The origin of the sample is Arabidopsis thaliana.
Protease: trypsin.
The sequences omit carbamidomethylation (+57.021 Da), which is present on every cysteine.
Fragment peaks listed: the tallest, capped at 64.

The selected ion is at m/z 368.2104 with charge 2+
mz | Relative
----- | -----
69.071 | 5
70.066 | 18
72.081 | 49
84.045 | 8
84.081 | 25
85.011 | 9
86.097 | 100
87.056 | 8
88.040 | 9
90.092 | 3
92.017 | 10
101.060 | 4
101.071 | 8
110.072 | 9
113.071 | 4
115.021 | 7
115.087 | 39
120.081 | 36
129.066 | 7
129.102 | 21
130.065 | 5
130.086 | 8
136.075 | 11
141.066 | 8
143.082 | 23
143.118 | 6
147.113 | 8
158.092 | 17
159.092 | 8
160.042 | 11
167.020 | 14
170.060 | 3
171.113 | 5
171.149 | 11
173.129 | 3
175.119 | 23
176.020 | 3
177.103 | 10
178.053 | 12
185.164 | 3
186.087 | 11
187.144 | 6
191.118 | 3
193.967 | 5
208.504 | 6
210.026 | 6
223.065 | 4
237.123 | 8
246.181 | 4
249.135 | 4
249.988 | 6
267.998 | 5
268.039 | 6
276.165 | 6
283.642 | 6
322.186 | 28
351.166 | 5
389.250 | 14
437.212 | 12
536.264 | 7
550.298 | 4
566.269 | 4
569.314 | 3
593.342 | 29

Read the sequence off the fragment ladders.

A neutral mass of 734.406 Da follows from the precursor at m/z 368.2104 with charge 2+.

From the C-terminus, the y series, with water plus one proton (19.018) as its origin:
y1 175.119: +156.101 = R
y2 276.165: +101.046 = T
y3 389.250: +113.085 = L/I
y5 593.342: +204.092 = perhaps F + G (order unknown)
How far from the last y ion to MH+? 142.07 = possibly A + A

The steps fix <142.07><204.092>LTR, where a mass stands for residues that they leave open. L = Leu or Ile.

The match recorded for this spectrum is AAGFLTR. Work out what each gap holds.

AA accounts for the 142.07 gap (calc. 142.074).
GF accounts for the 204.092 gap (calc. 204.090).
The whole peptide comes to 734.408 Da, against 734.406 measured.

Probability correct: 95%
Ions assigned:
imm. L/I: 86.10
a2: 115.09
imm. F: 120.08
b2: 143.08
y1-NH3: 158.09
y1: 175.12
y2: 276.17
y3: 389.25
y5: 593.34